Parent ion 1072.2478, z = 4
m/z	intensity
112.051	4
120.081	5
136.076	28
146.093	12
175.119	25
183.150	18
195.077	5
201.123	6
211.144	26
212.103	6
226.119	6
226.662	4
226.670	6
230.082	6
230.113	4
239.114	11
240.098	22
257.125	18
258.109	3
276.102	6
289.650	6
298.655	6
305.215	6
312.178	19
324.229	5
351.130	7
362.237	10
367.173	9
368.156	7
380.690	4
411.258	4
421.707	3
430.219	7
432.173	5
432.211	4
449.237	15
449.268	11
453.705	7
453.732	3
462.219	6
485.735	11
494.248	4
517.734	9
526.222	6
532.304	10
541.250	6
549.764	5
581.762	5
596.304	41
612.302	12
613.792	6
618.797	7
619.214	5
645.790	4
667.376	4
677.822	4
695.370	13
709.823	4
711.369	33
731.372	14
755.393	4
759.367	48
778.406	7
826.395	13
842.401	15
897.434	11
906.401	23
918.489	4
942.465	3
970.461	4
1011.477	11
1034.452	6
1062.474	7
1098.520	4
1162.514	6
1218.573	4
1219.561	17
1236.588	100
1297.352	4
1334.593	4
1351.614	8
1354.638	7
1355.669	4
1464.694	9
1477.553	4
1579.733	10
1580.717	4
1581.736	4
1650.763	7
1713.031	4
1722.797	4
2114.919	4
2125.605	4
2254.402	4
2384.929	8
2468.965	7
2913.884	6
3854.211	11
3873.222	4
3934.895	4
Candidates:
#1 (+304.21)-GSM(+15.99)YM(+15.99)QQQQPLLSTQDFNMAADIDPQNADVYHHR: very high
Mods: a TMTpro tag on the N-terminus, oxidation on M3 and oxidation on M5 | Calculated monoisotopic mass: 4284.9588 Da | Cleavages seen: 20 of 33 | Protein's organism: Homo sapiens | Measured neutral mass: 4284.962 Da
Peak annotations:
120.081,imm. F
136.076,imm. Y
175.119,y1
183.150,int(PL-CO)
201.123,int(LS)
211.144,int(PL)
212.103,int(TQ-H2O)
226.119,int(QP)
230.113,int(TQ)
257.125,int(QQ)
258.109,int(AAD)
276.102,int(M(+15.99)Q)
305.215,intact tag
312.178,y2
324.229,int(PLL)
362.237,b1
411.258,int(PLLS)
432.173,int(STQD)
432.211,y3-NH3
449.237,y3
449.268,b2
526.222,int(PQNAD)
532.304,b3-CH4SO
596.304,b3
612.302,y4
618.797,y10++
695.370,b4-CH4SO
711.369,y5
731.372,a4
759.367,b4
826.395,y6
842.401,b5-CH4SO
897.434,y7
906.401,b5
970.461,b6-CH4SO
1011.477,y8
1034.452,b6
1098.520,b7-CH4SO
1162.514,b7
1218.573,y10-H2O
1219.561,y10-NH3
1236.588,y10
1334.593,y11-NH3
1351.614,y11
1354.638,b9-CH4SO
1464.694,y12
1579.733,y13
1650.763,y14

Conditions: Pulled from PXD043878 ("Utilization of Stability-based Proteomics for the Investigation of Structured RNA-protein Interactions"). The sample derives from Homo sapiens. Sample conditions: strain: LNCaP; material: nuclear lysate. Proteins were cut into peptides with trypsin. The peptide ions were fragmented by HCD; the mass spectrometer was Orbitrap Exploris 480.